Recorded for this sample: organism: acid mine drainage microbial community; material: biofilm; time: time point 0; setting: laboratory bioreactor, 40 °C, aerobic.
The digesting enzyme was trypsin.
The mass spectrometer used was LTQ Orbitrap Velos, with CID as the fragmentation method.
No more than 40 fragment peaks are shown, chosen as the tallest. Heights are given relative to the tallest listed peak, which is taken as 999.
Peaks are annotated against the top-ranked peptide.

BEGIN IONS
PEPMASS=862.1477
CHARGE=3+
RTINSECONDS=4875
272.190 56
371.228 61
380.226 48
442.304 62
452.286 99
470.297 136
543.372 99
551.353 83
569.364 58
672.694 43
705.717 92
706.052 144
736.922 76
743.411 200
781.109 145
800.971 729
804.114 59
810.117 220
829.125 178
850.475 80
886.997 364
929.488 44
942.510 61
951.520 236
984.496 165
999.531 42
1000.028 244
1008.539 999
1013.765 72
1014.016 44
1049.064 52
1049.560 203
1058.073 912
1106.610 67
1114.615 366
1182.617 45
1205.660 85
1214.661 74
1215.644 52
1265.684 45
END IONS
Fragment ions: 543.372 -> y4 | 272.190 -> y4^2 | 380.226 -> y6^2 +TD | 736.922 -> y13^2 | 800.971 -> y14^2 +K | 886.997 -> y16^2 +GD | 951.520 -> y17^2 +Q[Deamidated] | 1008.539 -> y18^2 +N | 1058.073 -> y19^2 +V | 1114.615 -> y20^2 +L | 781.109 -> y21^3 +L | 810.117 -> y22^3 +S | 829.125 -> y23^3 +G | 470.297 -> b5 | 569.364 -> b6 +V | 984.496 -> b10 | 1205.660 -> b23^2 | 942.510 -> y17-H2O^2 | 999.531 -> y18-H2O^2 | 1000.028 -> y18-NH3^2 | 1049.064 -> y19-H2O^2 | 1049.560 -> y19-NH3^2 | 452.286 -> b5-H2O | 551.353 -> b6-H2O | 442.304 -> a5 | 371.228 -> int GSLL
Possible peptides:
1. VGSLLVNQ[Deamidated]GDKTVGIITETDIVRR (prob. 90%)
Calculated monoisotopic mass: 2583.4232 Da
Matched intensity: 84%
Bond coverage: 13 of 23
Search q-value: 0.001